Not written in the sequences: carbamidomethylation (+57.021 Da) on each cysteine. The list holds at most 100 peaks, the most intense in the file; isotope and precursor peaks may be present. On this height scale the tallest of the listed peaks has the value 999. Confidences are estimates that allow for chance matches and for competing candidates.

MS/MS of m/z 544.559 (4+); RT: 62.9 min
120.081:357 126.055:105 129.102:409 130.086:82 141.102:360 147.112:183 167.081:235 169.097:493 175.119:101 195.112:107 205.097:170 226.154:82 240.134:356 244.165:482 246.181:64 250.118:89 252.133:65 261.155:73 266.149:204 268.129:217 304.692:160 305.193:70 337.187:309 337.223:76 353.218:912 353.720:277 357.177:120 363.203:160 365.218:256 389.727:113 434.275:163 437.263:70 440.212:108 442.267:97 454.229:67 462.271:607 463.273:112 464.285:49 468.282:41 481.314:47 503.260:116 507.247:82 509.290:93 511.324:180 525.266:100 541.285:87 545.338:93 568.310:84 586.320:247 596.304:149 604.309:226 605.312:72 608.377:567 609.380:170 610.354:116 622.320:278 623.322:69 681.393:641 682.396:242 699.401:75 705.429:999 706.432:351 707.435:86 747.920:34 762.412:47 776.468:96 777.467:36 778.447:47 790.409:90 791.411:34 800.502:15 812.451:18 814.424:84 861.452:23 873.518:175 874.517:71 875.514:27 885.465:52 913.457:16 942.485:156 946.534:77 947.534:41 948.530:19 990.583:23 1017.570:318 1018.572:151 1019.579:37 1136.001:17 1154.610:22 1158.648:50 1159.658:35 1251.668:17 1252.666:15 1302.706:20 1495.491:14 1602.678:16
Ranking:
- LKAEPAAPPAAPSTPAPPPAVPK (99%)
Modified residues: none | Matched intensity: 73% | Bonds covered: 13 of 22 | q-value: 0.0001 | Observed mass: 2174.207 Da | Order not fixed by the main ion series: L1-E4, P5-A6, P9-A10, P12-T14, P19-V21
Annotated peaks: y1 +K at 147.11 | y2 +P at 244.17 | y5 +PAV at 511.32 | y6 +P at 608.38 | y6²⁺ at 304.69 | y7 +P at 705.43 | y7²⁺ at 353.22 | y8 +A at 776.47 | y9 +P at 873.52 | y9²⁺ at 437.26 | y12 +PST at 1158.65 | y16²⁺ at 747.92 | b4 at 442.27 | b6 +PA at 610.35 | b7 +A at 681.39 | b8 +P at 778.45 | b8²⁺ at 389.73 | b10 +PA at 946.53 | b11 +A at 1017.57 | b11²⁺ at 509.29 | b14 +PST at 1302.71 | y1-H2O at 129.10 | y1-NH3 at 130.09 | y2-H2O at 226.15 | b5-H2O²⁺ at 261.16 | PA-CO internal at 141.10 | PA internal at 169.10 | PP internal at 195.11 | PAA internal at 240.13 | APP internal at 266.15 | PAAP internal at 337.19 | APST internal at 357.18 | PAPP internal at 363.20 | PPAV internal at 365.22 | PSTPA internal at 454.23 | PPPAV internal at 462.27 | PAAPST internal at 525.27 | y6²⁺ 13C at 305.19 | y7²⁺ 13C at 353.72 | PPPAV internal 13C at 463.27 | y6 13C at 609.38 | b7 13C at 682.40 | y7 13C at 706.43 | y7 13C2 at 707.44 | y8 13C at 777.47 | y9 13C at 874.52 | y9 13C2 at 875.51 | b10 13C at 947.53 | b10 13C2 at 948.53 | b11 13C at 1018.57 | b11 13C2 at 1019.58 | y12 13C at 1159.66

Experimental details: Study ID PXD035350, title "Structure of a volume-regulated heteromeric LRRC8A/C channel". Organisms in this study: Homo sapiens and Mus musculus. The enzyme used for digestion was trypsin. Which instrument? Orbitrap Exploris 480.